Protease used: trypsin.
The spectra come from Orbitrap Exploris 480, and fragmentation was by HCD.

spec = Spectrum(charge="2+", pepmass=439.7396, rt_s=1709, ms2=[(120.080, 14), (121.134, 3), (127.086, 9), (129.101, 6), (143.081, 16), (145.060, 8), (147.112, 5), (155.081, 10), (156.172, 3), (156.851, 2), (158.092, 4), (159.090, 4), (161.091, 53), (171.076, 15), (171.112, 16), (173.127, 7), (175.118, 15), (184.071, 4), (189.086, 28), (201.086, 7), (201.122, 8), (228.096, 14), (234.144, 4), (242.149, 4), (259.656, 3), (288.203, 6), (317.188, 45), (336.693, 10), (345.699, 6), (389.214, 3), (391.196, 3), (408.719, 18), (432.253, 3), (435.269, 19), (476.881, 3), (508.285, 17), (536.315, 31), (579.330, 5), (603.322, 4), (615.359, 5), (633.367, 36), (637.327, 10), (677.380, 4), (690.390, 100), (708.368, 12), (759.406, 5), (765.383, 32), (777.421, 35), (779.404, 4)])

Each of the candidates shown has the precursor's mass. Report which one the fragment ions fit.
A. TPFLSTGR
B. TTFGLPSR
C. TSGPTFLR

C, namely TSGPTFLR.

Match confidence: near certain
Ion assignments: imm F 120.080 | internal GP-CO 127.086 | internal SG 145.060 | internal GP 155.081 | y1-NH3 158.092 | a2 161.091 | b2-H2O 171.076 | y1 175.118 | b2 189.086 | b3-H2O 228.096 | y4-H2O²⁺ 259.656 | y2 288.203 | y5²⁺ 317.188 | y6-H2O²⁺ 336.693 | y6²⁺ 345.699 | y7²⁺ 389.214 | y3 435.269 | y4 536.315 | y5-H2O 615.359 | y5 633.367 | y6 690.390 | y7-H2O 759.406 | y7 777.421